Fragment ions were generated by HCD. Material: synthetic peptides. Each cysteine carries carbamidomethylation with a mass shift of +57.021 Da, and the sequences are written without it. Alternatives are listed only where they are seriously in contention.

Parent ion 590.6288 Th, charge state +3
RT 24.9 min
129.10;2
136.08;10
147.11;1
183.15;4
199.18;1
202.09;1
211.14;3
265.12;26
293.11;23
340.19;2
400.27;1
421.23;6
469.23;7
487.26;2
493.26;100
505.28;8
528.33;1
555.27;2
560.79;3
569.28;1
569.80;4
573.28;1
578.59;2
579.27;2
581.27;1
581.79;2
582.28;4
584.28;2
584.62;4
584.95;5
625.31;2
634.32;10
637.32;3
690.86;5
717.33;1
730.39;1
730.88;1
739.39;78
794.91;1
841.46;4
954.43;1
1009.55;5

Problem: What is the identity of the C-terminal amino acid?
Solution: Lysine [K].

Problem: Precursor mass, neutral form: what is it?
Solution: It is 1768.865 Da, since (m/z − 1.00728) × 3 gives that value.

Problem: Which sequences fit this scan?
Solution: YEPLEEPAPSEQPRK
Conf.: 0.99
Lower-ranked matches: none

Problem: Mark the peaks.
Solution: 147.11 = y1; 400.27 = y3; 528.33 = y4; 841.46 = y7; 421.23 = y7(2+); 1009.55 = y9; 505.28 = y9(2+); 569.80 = y10(2+); 634.32 = y11(2+); 690.86 = y12(2+); 739.39 = y13(2+); 493.26 = y13(3+); 293.11 = b2; 129.10 = y1-18; 560.79 = y10-18(2+); 625.31 = y11-18(2+); 730.39 = y13-18(2+); 730.88 = y13-17(2+); 794.91 = y14-18(2+); 265.12 = a2; 584.95 = p-17(3+); 183.15 = PL-28 internal; 211.14 = PL internal; 340.19 = EPL internal; 469.23 = EPLE internal; 637.32 = PLEEPA internal; 136.08 = immonium Y